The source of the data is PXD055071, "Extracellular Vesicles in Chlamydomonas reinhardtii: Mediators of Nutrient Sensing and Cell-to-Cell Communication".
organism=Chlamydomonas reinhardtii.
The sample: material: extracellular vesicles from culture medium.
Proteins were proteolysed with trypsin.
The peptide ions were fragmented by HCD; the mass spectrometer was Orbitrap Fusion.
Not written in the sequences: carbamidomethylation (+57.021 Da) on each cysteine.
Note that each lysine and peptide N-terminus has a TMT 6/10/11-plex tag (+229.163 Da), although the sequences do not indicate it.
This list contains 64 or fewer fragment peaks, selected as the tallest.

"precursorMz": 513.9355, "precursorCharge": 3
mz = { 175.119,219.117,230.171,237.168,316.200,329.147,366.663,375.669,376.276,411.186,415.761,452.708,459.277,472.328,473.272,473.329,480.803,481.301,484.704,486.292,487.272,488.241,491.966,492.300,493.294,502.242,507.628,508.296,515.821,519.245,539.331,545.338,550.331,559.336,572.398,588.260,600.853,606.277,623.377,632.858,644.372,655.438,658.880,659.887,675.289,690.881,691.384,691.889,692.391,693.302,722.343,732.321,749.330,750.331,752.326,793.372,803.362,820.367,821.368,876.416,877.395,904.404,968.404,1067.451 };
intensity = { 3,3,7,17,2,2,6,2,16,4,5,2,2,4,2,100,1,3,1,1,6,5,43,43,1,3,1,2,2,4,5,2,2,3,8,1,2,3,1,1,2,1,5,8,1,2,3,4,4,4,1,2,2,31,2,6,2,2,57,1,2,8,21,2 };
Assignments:
m/z 376.28: y1
m/z 473.33: y2
m/z 237.17: y2^2+
m/z 572.40: y3
m/z 519.25: b2
m/z 606.28: b3
m/z 693.30: b4
m/z 750.33: b5
m/z 821.37: b6
m/z 968.40: b7
m/z 655.44: y4-64
m/z 588.26: b3-18
m/z 732.32: b5-18
m/z 803.36: b6-18
m/z 904.40: b7-64
m/z 793.37: a6
m/z 230.17: whole tag
Ranked matches:
1) CESSGAM(+15.99)VPK [high, 99%]
PTMs: oxidation on M7
Monoisotopic mass: 1538.7838 Da
Mass error: +0.5 ppm
Explained intensity: 58%
Bond coverage: 8 of 9
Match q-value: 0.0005
From protein: 40S ribosomal protein S26 (CHLRE_16g682300v5, A0A2K3CV04)
Position in protein: 23-32
Species: Chlamydomonas reinhardtii
Precursor neutral mass: 1538.785 Da
Order taken from the database: C1-E2